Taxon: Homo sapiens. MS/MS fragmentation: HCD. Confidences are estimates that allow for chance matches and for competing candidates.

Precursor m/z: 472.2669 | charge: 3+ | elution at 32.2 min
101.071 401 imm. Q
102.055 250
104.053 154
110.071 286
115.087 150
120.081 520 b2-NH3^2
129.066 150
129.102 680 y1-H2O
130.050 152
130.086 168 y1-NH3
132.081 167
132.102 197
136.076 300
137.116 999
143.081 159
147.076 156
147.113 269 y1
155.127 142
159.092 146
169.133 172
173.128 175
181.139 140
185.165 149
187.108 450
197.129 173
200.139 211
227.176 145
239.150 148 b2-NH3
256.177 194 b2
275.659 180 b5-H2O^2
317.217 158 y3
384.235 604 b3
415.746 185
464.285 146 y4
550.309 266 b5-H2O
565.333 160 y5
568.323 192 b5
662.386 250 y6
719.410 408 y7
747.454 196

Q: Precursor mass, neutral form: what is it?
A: That works out to 1413.779 Da: (m/z − 1.00728) × 3.

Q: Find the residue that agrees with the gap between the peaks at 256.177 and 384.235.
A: The gap is 128.058, which matches glutamine (Q), residue mass 128.059.

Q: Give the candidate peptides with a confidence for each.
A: {"VRQPSQGPTFGIK": "99%"}

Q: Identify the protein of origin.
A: C-1-tetrahydrofolate synthase, cytoplasmic (MTHFD1, P11586), residues 409 to 421.

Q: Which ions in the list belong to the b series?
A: b2, b3 and b5.